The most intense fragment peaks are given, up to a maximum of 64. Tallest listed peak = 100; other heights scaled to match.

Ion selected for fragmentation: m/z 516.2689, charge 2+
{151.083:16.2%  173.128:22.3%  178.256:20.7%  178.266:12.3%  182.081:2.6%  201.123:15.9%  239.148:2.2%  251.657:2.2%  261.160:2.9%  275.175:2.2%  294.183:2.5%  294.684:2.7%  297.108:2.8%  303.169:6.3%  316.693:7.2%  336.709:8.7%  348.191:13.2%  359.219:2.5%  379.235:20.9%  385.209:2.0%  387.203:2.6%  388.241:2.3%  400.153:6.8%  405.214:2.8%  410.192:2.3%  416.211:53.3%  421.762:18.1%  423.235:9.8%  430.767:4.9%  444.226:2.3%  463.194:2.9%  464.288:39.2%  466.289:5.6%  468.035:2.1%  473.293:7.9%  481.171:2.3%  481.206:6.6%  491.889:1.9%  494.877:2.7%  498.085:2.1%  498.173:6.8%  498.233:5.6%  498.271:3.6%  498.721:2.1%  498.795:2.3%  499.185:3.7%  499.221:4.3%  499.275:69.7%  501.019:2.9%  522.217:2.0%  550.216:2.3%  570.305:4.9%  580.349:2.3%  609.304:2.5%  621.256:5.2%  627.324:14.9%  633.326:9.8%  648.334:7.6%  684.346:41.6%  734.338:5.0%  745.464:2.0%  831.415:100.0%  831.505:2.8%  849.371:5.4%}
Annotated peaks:
627.324  y5
684.346  y6 +G
831.415  y7 +F
416.211  y7^2
201.123  b2 +TV
348.191  b3 +F
405.214  b4 +G
633.326  b6 +EV
387.203  b4-H2O
173.128  a2
Possible peptides:
1) TVFGEVPHF-(amid) (prob. 95%)
Mods: amidation on the C-terminus | Formula: C50H70N12O12 | Calculated monoisotopic mass: 1030.5236 Da | Error: -0.4 ppm | Explained intensity: 42% | Cleavages seen: 4 of 8 | From protein: PR domain zinc finger protein 14 (PRDM14, Q9GZV8) | Species: Homo sapiens

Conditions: The specimen is from Homo sapiens. Sample conditions: material: brain tumor tissue; clinical group: medulloblastoma; extract: HLA class I immunoprecipitation (W6/32). Peptides analyzed as is, no protease digest. Spectra from Orbitrap Fusion Lumos, fragmentation method CID.